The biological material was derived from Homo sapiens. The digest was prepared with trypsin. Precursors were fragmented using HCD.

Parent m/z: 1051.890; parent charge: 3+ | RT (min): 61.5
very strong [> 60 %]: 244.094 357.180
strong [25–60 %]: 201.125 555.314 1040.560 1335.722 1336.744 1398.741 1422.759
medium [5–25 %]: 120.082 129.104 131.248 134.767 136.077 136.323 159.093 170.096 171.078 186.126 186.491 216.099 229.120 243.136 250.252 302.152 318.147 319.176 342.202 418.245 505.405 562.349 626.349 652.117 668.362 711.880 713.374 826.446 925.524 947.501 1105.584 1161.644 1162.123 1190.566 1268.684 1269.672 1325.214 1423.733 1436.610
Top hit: NELFLDVLESVNLLMSPQGQVLSAHVSGR picked at isotope +1
Chance of being right: 90%
Modified residues: none
Elemental formula: C138H226N38O44S
Calculated mass: 3151.6336 Da
Matched intensity: 71%
Protein: AP-2 complex subunit mu (AP2M1, Q96CW1)
Position in protein: 171-199
Neutral mass: 3152.648 Da (M+1 peak)
Order not fixed by the main ion series: N1-E2, D6-V7, L8-E9, S10-V11, N12-M15, P17-Q20, S27-R29
Interpreted peaks: 120.082 Imm-F, 201.125 internal LS, 216.099 a2, 229.120 internal LD, 243.136 internal EL, 244.094 b2, 302.152 y3-NH3, 319.176 y3, 342.202 internal VLE, 357.180 b3, 418.245 y4, 555.314 y5, 626.349 y6, 668.362 y13++, 711.880 y14++, 713.374 y7, 826.446 y8, 925.524 y9, 947.501 y18++, 1040.560 y20++, 1161.644 y22++, 1268.684 y24++, 1325.214 y25++, 1335.722 y13, 1398.741 y26++, 1422.759 y14